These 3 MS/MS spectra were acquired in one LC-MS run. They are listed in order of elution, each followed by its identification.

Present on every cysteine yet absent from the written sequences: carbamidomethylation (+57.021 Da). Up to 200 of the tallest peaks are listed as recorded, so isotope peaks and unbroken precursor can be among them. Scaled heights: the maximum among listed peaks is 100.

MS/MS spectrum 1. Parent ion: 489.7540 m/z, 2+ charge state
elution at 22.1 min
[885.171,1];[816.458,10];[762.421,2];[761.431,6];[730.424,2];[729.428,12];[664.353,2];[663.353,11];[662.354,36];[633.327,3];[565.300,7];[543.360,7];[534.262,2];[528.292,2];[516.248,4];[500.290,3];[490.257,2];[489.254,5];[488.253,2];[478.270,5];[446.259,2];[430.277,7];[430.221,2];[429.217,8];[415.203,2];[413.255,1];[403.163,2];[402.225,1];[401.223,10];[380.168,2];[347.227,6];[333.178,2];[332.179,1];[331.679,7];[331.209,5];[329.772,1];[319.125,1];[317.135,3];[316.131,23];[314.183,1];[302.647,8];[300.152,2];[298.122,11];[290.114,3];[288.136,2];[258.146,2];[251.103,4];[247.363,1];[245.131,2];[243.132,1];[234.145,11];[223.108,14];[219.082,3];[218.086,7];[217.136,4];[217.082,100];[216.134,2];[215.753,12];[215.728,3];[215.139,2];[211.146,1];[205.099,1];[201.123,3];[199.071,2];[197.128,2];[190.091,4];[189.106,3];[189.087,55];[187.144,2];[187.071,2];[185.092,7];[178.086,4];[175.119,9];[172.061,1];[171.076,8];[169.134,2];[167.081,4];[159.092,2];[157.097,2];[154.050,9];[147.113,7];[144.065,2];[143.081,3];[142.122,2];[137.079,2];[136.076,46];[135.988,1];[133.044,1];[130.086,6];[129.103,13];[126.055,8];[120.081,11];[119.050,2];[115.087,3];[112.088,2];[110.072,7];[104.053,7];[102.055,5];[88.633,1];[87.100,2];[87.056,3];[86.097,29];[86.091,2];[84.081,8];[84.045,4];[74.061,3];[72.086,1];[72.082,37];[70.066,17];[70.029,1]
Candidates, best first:
  SEVPSMISK as its M+1 isotope - confident
Backbone bonds with an ion: 7 of 8
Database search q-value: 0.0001
Neutral mass: 977.493 Da (M+1 peak)
Residues whose order the peaks leave open: S1-E2
Interpreted peaks: 70.066 [imm P] | 72.082 [imm V] | 84.045 [imm E-H2O] | 84.081 [imm K-NH3] | 86.097 [imm L/I] | 87.100 [imm L/I isotope] | 102.055 [imm E] | 104.053 [imm M] | 129.103 [y1-H2O] | 130.086 [y1-NH3] | 147.113 [y1] | 157.097 [internal PS-CO] | 167.081 [internal PS-H2O] | 169.134 [internal VP-CO] | 185.092 [internal PS] | 189.087 [a2] | 190.091 [a2 isotope] | 197.128 [internal VP] | 199.071 [b2-H2O] | 201.123 [internal IS] | 216.134 [y2-H2O] | 217.082 [b2] | 217.136 [internal MI-CO] | 218.086 [b2 isotope] | 219.082 [internal SM] | 234.145 [y2] | 245.131 [internal MI] | 298.122 [internal PSM-H2O] | 316.131 [internal PSM] | 317.135 [internal PSM isotope] | 331.679 [y6++] | 332.179 [y6++ isotope] | 347.227 [y3] | 415.203 [internal VPSM] | 429.217 [internal PSMI] | 430.221 [internal PSMI isotope] | 478.270 [y4] | 489.254 [p++] | 516.248 [internal PSMIS] | 565.300 [y5] | 662.354 [y6] | 663.353 [y6 isotope] | 664.353 [y6 2nd isotope]

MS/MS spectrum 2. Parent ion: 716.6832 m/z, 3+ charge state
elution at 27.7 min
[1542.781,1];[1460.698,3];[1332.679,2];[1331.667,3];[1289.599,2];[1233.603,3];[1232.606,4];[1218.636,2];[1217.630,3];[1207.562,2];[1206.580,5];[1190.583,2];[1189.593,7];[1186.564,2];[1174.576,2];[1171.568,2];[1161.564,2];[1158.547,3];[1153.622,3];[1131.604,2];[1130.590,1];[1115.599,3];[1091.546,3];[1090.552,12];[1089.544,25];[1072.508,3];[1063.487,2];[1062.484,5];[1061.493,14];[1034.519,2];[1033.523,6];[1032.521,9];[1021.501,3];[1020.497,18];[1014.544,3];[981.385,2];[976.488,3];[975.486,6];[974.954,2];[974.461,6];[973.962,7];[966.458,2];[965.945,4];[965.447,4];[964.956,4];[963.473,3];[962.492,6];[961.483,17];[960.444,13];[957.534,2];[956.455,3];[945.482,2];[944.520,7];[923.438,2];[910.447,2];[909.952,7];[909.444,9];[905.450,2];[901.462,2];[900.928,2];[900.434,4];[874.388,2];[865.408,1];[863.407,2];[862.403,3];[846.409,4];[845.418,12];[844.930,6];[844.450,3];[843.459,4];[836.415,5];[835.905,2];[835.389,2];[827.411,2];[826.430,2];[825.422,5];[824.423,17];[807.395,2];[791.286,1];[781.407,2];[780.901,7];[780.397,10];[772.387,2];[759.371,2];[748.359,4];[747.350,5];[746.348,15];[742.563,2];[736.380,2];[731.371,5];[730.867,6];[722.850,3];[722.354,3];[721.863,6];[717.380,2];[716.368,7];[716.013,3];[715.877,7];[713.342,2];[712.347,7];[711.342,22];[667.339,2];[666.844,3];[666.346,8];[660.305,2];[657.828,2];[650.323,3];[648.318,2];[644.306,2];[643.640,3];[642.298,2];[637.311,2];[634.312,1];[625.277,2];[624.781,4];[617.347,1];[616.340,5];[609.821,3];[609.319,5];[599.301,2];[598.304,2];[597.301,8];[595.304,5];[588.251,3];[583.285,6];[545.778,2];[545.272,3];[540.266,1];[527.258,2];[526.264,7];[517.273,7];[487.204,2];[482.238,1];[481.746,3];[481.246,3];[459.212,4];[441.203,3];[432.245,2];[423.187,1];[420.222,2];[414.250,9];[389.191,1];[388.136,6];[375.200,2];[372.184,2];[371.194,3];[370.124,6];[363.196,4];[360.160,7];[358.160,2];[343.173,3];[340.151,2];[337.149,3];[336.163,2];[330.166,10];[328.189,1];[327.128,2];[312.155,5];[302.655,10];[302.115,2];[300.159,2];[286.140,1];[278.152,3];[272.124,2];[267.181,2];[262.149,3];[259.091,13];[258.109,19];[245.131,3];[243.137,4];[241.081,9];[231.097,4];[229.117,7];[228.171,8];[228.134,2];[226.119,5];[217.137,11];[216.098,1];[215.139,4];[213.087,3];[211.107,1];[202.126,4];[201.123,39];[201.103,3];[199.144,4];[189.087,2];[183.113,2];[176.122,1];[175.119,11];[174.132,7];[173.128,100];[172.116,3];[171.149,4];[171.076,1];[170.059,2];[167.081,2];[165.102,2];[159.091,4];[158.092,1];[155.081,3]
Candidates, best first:
  SLEEEVENKGAHLNAYTSR as its M+1 isotope - confident
Backbone bonds with an ion: 17 of 18
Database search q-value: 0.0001
Neutral mass: 2147.028 Da (M+1 peak)
Residues whose order the peaks leave open: S1-L2
Interpreted peaks: 158.092 [y1-NH3] | 171.076 [internal TS-H2O] | 173.128 [a2] | 174.132 [a2 isotope] | 175.119 [y1] | 176.122 [y1 isotope] | 183.113 [b2-H2O] | 189.087 [internal TS] | 201.123 [b2] | 202.126 [b2 isotope] | 211.107 [internal EV-H2O] | 228.134 [internal LN] | 229.117 [internal EV] | 231.097 [internal EE-CO] | 241.081 [internal EE-H2O] | 259.091 [internal EE] | 262.149 [y2] | 312.155 [b3-H2O] | 330.166 [b3] | 340.151 [internal EEV-H2O] | 358.160 [internal EEV] | 363.196 [y3] | 370.124 [internal EEE-H2O] | 372.184 [internal ENK] | 388.136 [internal EEE] | 423.187 [internal AYTS] | 441.203 [b4-H2O] | 459.212 [b4] | 481.246 [y8++] | 481.746 [y8++ isotope] | 487.204 [internal EEEV] | 526.264 [y4] | 545.272 [y10++] | 545.778 [y10++ isotope] | 588.251 [b5] | 597.301 [y5] | 598.304 [y5 isotope] | 609.319 [y11++] | 609.821 [y11++ isotope] | 657.828 [y12-NH3++] | 666.346 [y12++] | 666.844 [y12++ isotope] | 711.342 [y6] | 712.347 [y6 isotope] | 721.863 [y13-H2O++] | 722.354 [y13-NH3++] | 722.850 [y13-NH3++ isotope] | 730.867 [y13++] | 731.371 [y13++ isotope] | 780.397 [y14++] | 780.901 [y14++ isotope] | 781.407 [y14++ 2nd isotope] | 807.395 [y7-NH3] | 824.423 [y7] | 825.422 [y7 isotope] | 826.430 [y7 2nd isotope] | 835.905 [y15-H2O++] | 836.415 [y15-NH3++] | 844.930 [y15++] | 900.434 [y16-H2O++] | 900.928 [y16-H2O++ isotope] | 909.444 [y16++] | 909.952 [y16++ isotope] | 910.447 [y16++ 2nd isotope] | 961.483 [y8] | 962.492 [y8 isotope] | 964.956 [y17-H2O++] | 973.962 [y17++] | 974.461 [y17++ isotope] | 1032.521 [y9] | 1033.523 [y9 isotope] | 1034.519 [y9 2nd isotope] | 1072.508 [y10-NH3] | 1089.544 [y10] | 1090.552 [y10 isotope] | 1091.546 [y10 2nd isotope] | 1186.564 [b11] | 1217.630 [y11] | 1218.636 [y11 isotope] | 1331.667 [y12] | 1332.679 [y12 isotope] | 1460.698 [y13] | 1542.781 [y14-NH3]

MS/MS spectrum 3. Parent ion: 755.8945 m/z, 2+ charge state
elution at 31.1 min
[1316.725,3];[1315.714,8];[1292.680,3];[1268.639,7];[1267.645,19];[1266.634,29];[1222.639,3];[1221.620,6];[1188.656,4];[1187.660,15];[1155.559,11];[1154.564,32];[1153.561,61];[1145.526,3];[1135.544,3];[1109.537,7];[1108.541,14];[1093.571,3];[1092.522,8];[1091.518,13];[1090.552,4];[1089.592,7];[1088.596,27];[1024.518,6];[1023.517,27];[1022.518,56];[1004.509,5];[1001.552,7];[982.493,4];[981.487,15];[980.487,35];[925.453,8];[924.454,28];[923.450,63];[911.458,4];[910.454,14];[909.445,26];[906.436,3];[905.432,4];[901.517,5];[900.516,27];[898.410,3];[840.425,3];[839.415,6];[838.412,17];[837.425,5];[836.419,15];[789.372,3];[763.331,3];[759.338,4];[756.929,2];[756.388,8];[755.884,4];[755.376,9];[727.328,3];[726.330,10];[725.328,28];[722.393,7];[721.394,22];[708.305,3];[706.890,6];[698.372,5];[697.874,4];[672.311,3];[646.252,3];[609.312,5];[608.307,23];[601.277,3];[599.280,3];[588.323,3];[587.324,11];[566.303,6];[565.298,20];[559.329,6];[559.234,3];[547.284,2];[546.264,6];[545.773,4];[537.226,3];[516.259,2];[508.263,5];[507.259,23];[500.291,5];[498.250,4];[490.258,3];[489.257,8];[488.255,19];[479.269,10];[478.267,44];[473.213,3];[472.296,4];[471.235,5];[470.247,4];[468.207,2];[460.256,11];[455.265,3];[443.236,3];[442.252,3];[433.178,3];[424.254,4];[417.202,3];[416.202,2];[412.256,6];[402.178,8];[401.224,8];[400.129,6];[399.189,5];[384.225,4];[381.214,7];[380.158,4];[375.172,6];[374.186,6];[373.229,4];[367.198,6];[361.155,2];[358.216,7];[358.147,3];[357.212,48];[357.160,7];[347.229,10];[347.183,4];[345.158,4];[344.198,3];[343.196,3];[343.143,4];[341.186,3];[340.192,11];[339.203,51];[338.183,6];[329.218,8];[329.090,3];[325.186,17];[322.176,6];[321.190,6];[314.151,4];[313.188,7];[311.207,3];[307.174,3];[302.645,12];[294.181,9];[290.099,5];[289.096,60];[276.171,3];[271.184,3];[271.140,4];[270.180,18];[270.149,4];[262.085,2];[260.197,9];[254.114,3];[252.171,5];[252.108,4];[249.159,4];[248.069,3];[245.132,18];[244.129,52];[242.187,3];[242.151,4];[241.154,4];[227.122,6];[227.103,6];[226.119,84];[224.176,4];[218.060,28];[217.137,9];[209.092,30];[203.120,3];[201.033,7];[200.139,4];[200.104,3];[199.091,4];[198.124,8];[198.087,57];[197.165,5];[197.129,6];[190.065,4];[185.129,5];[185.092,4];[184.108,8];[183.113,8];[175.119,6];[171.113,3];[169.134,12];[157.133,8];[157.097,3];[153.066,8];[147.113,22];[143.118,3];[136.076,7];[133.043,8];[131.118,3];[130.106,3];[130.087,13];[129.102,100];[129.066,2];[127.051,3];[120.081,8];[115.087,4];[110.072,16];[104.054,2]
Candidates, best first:
  DKLMVSDLTCSIK as its M+1 isotope - fairly confident
Backbone bonds with an ion: 12 of 12
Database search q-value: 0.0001
Neutral mass: 1509.774 Da (M+1 peak)
Residues whose order the peaks leave open: none
Interpreted peaks: 104.054 [imm M] | 129.102 [y1-H2O] | 130.087 [y1-NH3] | 130.106 [y1-H2O isotope] | 133.043 [imm C(cam)] | 147.113 [y1] | 217.137 [internal LM-CO] | 226.119 [b2-H2O] | 227.103 [b2-NH3] | 227.122 [b2-H2O isotope] | 242.187 [y2-H2O] | 244.129 [b2] | 245.132 [internal LM] | 248.069 [internal CS] | 260.197 [y2] | 262.085 [internal TC] | 329.218 [a3] | 339.203 [b3-H2O] | 343.143 [internal CSI-H2O] | 344.198 [internal LMV] | 347.229 [y3] | 357.160 [internal LTC-H2O] | 357.212 [b3] | 358.216 [b3 isotope] | 361.155 [internal CSI] | 373.229 [internal KLM] | 375.172 [internal LTC] | 433.178 [internal MVSD] | 460.256 [a4] | 470.247 [b4-H2O] | 472.296 [internal KLMV] | 488.255 [b4] | 489.257 [b4 isotope] | 490.258 [b4 2nd isotope] | 507.259 [y4] | 508.263 [y4 isotope] | 559.329 [a5] | 587.324 [b5] | 588.323 [b5 isotope] | 608.307 [y5] | 609.312 [y5 isotope] | 697.874 [y12++] | 698.372 [y12++ isotope] | 721.394 [y6] | 722.393 [y6 isotope] | 836.419 [y7] | 837.425 [y7 isotope] | 905.432 [y8-H2O] | 906.436 [y8-H2O isotope] | 923.450 [y8] | 924.454 [y8 isotope] | 925.453 [y8 2nd isotope] | 1004.509 [y9-H2O] | 1022.518 [y9] | 1023.517 [y9 isotope] | 1024.518 [y9 2nd isotope] | 1135.544 [y10-H2O] | 1145.526 [b10-H2O] | 1153.561 [y10] | 1154.564 [y10 isotope] | 1155.559 [y10 2nd isotope] | 1266.634 [y11] | 1267.645 [y11 isotope] | 1268.639 [y11 2nd isotope]

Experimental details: The sample is from Echinococcus multilocularis. Sample details: material: metacestode vesicle tissue; method: nanoLC C18, Q Exactive, data-dependent label-free. The protease here was trypsin. Spectra were acquired by HCD fragmentation.